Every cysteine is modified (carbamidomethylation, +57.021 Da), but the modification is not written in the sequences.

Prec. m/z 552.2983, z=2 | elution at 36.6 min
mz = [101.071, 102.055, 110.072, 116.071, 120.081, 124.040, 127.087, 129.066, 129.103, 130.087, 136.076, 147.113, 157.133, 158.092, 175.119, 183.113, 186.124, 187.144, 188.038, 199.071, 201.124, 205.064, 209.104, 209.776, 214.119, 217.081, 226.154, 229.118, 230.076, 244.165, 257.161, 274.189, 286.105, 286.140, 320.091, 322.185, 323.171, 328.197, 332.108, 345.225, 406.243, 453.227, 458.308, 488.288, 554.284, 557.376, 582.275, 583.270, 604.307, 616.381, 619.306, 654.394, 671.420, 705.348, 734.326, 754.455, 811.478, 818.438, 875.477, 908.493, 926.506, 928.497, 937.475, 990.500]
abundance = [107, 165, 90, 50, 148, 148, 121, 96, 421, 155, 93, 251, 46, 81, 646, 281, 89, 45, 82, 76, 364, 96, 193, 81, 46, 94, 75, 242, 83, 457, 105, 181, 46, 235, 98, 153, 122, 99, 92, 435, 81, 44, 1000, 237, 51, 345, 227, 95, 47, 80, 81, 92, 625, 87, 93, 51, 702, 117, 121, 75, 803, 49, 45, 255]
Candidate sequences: {"IDGM[+15.9949]NVLAVR": "very high"}
Mods: oxidation on M4
Elemental formula: C46H82N14O15S
Precursor error: +1.4 ppm
Share of listed intensity explained: 56%
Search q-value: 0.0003
Protein: Dehydrogenase E1 component domain-containing protein (PTTT1_LOCUS30475, A0A8J9T6E4)
Location: 38-47
Organism: Phaeodactylum tricornutum
Marked peaks: 458.308 -> y4, 926.506 -> y9-CH4SO, 811.478 -> y8-CH4SO, 175.119 -> y1, 671.420 -> y6, 345.225 -> y3, 201.124 -> a2, 557.376 -> y5, 990.500 -> y9, 229.118 -> b2, 286.140 -> b3, 274.189 -> y2, 875.477 -> y8, 257.161 -> y2-NH3, 328.197 -> y3-NH3, 320.091 -> internal-DGM[+15.9949], 205.064 -> internal-GM[+15.9949], 654.394 -> y6-NH3, 186.124 -> internal-NV-CO, 158.092 -> y1-NH3, 754.455 -> y7-CH4SO, 214.119 -> internal-NV

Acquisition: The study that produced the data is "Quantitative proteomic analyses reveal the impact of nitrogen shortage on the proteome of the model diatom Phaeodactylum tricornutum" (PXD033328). The sample was sourced from Phaeodactylum tricornutum. Sample details: strain: Pt1 CCMP2561; material: cells; time: 7 days. Protease: trypsin. Setup: Q Exactive HF, HCD.